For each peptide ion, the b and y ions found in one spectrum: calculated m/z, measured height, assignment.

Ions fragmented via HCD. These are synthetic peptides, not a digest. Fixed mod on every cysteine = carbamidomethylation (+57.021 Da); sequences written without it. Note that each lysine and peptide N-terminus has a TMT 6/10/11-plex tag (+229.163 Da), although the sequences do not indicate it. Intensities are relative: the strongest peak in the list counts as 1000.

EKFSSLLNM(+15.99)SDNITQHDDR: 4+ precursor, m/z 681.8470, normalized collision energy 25
175.119,250 [y(1)]
271.620,156 [y(4)++]
290.146,625 [y(2)]
335.649,31 [y(5)++]
386.173,250 [y(6)++]
405.173,125 [y(3)]
432.273,31 [b(3)++]
442.715,94 [y(7)++]
475.789,31 [b(4)++]
499.736,531 [y(8)++]
519.305,62 [b(5)++]
542.232,281 [y(4)]
557.250,62 [y(9)++]
575.847,312 [b(6)++]
600.766,94 [y(10)++]
632.389,594 [b(7)++]
670.290,250 [y(5)]
689.411,562 [b(8)++]
731.305,62 [y(12)++]
762.928,219 [b(9)++]
771.338,1000 [y(6)]
774.072,94 [b(16)+++]
806.444,125 [b(10)++]
812.414,812 [b(17)+++]
850.756,281 [b(18)+++]
863.958,562 [b(11)++]
884.422,156 [y(7)]
920.979,469 [b(12)++]
977.521,156 [b(13)++]
998.465,188 [y(8)]
1028.045,62 [b(14)++]
1092.075,62 [b(15)++]
1113.492,94 [y(9)]
1200.524,94 [y(10)]

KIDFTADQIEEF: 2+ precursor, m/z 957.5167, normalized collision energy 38
166.086,150 [y(1)]
567.850,110 [b(6)++]
587.428,130 [b(1)]
625.363,1000 [b(7)++]
689.393,360 [b(8)++]
700.512,30 [b(2)]
745.935,30 [b(9)++]
810.456,20 [b(10)++]
815.539,130 [b(3)]
962.608,30 [b(4)]
1063.655,30 [b(5)]
1134.692,20 [b(6)]
1249.719,90 [b(7)]
1377.778,20 [b(8)]

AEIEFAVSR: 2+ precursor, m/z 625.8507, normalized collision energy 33
175.119,690 [y(1)]
262.151,120 [y(2)]
301.207,330 [b(1)]
361.219,80 [y(3)]
430.250,470 [b(2)]
432.257,70 [y(4)]
543.334,210 [b(3)]
579.325,610 [y(5)]
672.377,950 [b(4)]
708.367,230 [y(6)]
819.445,530 [b(5)]
821.452,380 [y(7)]
890.482,1000 [b(6)]
950.494,350 [y(8)]
989.551,460 [b(7)]
1076.583,260 [b(8)]